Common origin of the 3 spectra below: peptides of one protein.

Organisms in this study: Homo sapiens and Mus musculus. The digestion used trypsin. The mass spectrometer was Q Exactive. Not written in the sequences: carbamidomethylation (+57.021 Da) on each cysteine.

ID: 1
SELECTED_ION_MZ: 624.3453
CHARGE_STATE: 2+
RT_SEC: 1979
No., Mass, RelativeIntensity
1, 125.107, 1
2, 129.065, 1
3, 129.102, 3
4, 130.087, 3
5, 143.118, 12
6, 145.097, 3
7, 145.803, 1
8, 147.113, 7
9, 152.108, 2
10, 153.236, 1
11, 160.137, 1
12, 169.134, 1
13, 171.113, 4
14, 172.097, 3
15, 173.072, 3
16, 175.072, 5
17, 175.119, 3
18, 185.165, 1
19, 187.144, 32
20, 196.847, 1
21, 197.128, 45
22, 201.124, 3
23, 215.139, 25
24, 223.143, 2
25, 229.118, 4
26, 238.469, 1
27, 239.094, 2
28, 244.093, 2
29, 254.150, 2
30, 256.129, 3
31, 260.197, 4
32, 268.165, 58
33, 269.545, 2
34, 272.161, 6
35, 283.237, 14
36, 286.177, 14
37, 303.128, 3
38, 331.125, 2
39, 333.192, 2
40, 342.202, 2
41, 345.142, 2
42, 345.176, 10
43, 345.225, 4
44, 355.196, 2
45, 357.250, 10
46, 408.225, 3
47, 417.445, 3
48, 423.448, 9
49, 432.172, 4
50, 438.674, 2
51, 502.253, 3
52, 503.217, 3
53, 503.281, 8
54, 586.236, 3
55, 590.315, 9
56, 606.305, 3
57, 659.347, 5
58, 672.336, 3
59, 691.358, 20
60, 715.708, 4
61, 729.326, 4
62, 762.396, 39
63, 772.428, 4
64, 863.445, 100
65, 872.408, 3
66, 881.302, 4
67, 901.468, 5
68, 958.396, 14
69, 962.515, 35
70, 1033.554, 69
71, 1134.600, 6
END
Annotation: y1-H2O 129.102, y1-NH3 130.087, int AV-CO 143.118, y1 147.113, int AV 171.113, a2 187.144, b2-H2O 197.128, int VT 201.124, b2 215.139, int NE 244.093, int TAV-H2O 254.150, y2 260.197, b3-H2O 268.165, int TAV 272.161, b3 286.177, int TSN 303.128, int SNE 331.125, int TSNE 432.172, y4 503.281, y5 590.315, y6 691.358, y7 762.396, y8 863.445, y9 962.515, y10 1033.554, y11 1134.600
Assignment: ITAVTATSNEIK
Conf.: very strong, 99%

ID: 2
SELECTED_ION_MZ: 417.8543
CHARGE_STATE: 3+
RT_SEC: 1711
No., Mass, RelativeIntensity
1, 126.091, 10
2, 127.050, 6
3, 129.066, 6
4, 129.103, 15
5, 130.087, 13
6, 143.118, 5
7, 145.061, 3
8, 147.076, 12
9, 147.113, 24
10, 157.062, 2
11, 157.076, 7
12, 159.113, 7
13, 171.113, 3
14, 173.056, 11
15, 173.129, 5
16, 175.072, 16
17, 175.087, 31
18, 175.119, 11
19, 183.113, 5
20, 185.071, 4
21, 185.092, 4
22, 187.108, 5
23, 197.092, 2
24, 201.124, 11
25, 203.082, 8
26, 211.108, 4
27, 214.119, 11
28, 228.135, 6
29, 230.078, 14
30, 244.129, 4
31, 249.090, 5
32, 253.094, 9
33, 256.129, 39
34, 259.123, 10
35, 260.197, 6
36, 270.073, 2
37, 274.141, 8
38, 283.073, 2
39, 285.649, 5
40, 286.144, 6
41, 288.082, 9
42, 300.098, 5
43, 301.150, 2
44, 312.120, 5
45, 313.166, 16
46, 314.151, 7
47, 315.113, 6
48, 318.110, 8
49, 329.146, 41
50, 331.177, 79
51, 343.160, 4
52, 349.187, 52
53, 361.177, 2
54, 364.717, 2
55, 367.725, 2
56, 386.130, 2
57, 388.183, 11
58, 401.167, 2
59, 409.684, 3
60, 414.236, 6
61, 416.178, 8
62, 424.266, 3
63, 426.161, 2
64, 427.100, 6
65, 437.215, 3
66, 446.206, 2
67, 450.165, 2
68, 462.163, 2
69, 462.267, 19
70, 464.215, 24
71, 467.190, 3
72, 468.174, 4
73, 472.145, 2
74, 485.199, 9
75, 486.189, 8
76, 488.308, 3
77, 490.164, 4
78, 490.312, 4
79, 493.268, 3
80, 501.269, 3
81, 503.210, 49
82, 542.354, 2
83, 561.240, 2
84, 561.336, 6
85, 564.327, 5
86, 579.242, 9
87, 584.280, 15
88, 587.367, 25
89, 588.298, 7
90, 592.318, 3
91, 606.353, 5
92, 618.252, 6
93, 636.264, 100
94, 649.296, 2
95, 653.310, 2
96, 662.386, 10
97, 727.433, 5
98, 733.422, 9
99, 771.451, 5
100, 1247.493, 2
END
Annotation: y1-H2O 129.103, y1-NH3 130.087, a2 147.076, y1 147.113, b2-H2O 157.062, b2 175.072, b3-H2O 256.129, b3 274.141, int GDD 288.082, int SVN 301.150, int VND 329.146, y2-H2O 331.177, int NDI 343.160, y2 349.187, b4 388.183, int DIGD 401.167, int SVND 416.178, y3-H2O 446.206, y3 464.215, b5-H2O 485.199, b5 503.210, y4 579.242, y5-H2O 618.252, y5 636.264
Assignment: SSVNDIGDDW(ox)K
Conf.: strong, 90%

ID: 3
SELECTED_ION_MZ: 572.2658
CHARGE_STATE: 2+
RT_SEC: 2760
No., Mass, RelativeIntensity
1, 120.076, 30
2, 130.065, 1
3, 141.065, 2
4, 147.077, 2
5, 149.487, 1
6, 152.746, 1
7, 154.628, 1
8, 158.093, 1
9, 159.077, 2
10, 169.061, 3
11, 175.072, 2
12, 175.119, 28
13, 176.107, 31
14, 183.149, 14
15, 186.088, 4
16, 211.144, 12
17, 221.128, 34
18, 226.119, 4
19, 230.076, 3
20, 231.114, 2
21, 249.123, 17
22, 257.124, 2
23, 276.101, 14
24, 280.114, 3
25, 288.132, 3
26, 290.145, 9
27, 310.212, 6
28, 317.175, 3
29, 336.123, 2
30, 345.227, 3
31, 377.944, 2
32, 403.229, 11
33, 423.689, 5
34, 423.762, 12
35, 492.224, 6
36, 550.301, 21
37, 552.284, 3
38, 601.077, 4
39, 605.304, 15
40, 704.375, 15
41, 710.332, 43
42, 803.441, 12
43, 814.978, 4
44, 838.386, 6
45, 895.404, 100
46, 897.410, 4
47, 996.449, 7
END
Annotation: int TG-H2O 141.065, y1-NH3 158.093, int TG 159.077, y1 175.119, int GQ 186.088, a2 221.128, b2-H2O 231.114, b2 249.123, b3-H2O 288.132, y2 290.145, y3 403.229, y4 550.301, y5 710.332, y6 838.386, y7 895.404, y8 996.449
Assignment: FTGQCFIDR
Conf.: very strong, 99%

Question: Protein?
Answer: Avidin (AVD, P02701, Gallus gallus).

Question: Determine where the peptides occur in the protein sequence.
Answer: ITAVTATSNEIK (58-69), FTGQCFIDR (103-111), SSVNDIGDDWK (125-135).

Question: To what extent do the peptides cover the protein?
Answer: covered=32; length=152 residues; coverage=21%